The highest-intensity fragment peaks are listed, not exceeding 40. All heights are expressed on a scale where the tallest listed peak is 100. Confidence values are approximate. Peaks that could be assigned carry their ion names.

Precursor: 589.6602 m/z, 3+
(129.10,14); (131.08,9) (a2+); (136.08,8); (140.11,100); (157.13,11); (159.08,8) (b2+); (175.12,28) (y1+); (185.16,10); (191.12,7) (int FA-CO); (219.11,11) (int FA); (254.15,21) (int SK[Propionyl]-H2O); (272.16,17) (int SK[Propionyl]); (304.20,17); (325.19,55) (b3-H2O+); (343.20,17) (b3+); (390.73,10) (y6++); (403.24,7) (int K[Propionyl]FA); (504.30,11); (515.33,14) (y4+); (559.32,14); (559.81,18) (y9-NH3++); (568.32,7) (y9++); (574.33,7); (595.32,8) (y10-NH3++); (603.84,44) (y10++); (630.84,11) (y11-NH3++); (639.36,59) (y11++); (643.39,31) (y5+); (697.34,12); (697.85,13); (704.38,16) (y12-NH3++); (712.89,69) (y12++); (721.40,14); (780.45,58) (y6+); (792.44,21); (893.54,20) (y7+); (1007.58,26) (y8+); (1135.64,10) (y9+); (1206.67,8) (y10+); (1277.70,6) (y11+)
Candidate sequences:
* ASK[Propionyl]FAAQNLHQNLIR (90%)
Precursor mass error: +0.0 ppm
Explained intensity: 70%
Backbone bonds with an ion: 11 of 14
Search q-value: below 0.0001
Protein: Integrin-linked kinase-associated serine/threonine phosphatase 2C (ILKAP, Q9H0C8)
Precursor neutral mass: 1765.959 Da

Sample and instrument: Origin (species): Homo sapiens. Conditions of this sample: strain: U2OS; material: cells (histone gel bands from total extract). Cleaved with trypsin. The mass spectrometer used was Q Exactive HF, with HCD as the fragmentation method.